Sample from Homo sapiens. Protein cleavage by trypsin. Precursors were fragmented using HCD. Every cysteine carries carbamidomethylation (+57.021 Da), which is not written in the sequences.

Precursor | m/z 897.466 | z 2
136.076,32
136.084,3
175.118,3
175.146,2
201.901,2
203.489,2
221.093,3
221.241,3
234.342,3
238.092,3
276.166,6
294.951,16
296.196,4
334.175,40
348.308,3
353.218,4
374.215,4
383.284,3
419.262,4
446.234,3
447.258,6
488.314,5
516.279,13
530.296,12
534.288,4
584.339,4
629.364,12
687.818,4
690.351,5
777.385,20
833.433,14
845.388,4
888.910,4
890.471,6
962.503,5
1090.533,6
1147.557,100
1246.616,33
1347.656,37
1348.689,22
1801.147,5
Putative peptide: LGYLTVGEQSEELVTR
Probability: 0.99
Mods: none | Elemental formula: C78H128N20O28 | Theoretical neutral mass: 1792.9207 Da | Cleavages seen: 9 of 15 | From protein: Protein PRR14L (PRR14L, Q5THK1) | Observed mass: 1792.917 Da | Residues the ladder does not order: L1-Y3, Q9-E12, L13-V14
Marked peaks: 136.076 = imm. Y | 175.118 = y1+ | 221.093 = int GY | 276.166 = y2+ | 334.175 = b3+ | 419.262 = a4+ | 447.258 = b4+ | 488.314 = y4+ | 530.296 = b5-H2O+ | 629.364 = b6-H2O+ | 833.433 = b8+ | 1090.533 = y9+ | 1147.557 = y10+ | 1246.616 = y11+ | 1347.656 = y12+